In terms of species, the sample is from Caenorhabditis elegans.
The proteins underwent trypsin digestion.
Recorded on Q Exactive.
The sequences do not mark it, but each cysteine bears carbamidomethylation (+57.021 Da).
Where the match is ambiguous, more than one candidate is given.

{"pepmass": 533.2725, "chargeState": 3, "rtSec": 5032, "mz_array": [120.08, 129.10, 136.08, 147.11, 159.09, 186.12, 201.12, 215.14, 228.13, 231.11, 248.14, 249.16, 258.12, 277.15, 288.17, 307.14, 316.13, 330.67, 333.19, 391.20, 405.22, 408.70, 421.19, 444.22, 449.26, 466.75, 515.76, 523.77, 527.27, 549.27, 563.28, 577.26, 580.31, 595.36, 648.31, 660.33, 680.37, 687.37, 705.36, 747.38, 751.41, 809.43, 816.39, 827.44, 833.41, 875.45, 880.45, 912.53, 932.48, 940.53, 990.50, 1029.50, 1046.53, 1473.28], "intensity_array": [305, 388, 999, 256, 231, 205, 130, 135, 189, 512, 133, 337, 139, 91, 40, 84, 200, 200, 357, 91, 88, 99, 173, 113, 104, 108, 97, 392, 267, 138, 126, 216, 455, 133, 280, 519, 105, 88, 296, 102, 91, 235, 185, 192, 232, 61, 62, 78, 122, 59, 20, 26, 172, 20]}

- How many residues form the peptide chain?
  The peptide has 12 residues.

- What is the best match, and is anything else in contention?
  #1 QFYINVQKDEWK - near certain

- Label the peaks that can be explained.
  136.08 imm Y; 580.31 y9++; 523.77 y8++; 129.10 y1-H2O; 333.19 y2; 249.16 internal-YI-CO; 120.08 imm F; 705.36 y5; 648.31 b5-H2O; 527.27 parent-H2O+++; 147.11 y1; 833.41 y6; 159.09 imm W; 577.26 y4; 316.13 internal-EW; 228.13 internal-IN; 816.39 y6-NH3; 421.19 b3-H2O; 1046.53 y8; 258.12 b2-H2O; 248.14 a2; 932.48 y7; 444.22 y3-H2O; 466.75 y7++; 747.38 b6-H2O; 408.70 y6-NH3++; 277.15 internal-YI; 391.20 internal-YIN; 875.45 b7-H2O; 1029.50 y8-NH3

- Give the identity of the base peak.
  m/z 136.08, ion imm Y, the immonium ion of tyrosine.

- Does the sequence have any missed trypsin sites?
  1, after K8.

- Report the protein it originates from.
  Eukaryotic initiation factor 4A (inf-1, P27639), residues 244 to 255 (shared; other genes: 1).